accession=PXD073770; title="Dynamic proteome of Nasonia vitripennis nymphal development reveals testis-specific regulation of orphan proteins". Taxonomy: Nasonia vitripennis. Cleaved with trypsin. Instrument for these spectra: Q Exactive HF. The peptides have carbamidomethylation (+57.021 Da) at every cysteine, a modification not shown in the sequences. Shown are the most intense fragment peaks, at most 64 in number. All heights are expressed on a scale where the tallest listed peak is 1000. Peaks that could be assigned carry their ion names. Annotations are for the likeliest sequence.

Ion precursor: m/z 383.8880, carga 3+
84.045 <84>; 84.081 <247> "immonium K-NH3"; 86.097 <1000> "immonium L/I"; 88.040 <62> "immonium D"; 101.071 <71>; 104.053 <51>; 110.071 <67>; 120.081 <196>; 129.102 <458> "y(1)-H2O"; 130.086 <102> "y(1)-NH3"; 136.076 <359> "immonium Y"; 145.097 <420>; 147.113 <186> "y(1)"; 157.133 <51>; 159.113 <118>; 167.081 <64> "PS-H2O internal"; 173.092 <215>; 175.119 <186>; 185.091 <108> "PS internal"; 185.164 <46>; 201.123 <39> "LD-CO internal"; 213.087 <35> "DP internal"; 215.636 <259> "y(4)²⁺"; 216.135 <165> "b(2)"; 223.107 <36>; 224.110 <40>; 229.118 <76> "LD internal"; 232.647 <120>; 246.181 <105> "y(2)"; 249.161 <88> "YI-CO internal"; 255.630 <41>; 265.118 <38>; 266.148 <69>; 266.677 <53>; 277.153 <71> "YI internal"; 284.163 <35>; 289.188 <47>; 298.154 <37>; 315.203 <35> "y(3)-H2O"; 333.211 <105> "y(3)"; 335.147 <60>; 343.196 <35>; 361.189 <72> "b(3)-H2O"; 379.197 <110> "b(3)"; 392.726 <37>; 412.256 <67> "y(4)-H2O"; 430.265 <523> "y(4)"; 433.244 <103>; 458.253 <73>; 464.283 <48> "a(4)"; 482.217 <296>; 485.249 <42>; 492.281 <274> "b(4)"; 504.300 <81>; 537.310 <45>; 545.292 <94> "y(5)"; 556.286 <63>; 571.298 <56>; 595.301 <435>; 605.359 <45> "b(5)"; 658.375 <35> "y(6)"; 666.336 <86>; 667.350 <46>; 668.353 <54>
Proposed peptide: SKYILDPSVK
How sure: 99%
Modifications: none
Backbone bonds with an ion: 8 of 9
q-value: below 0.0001
Precursor neutral mass: 1148.642 Da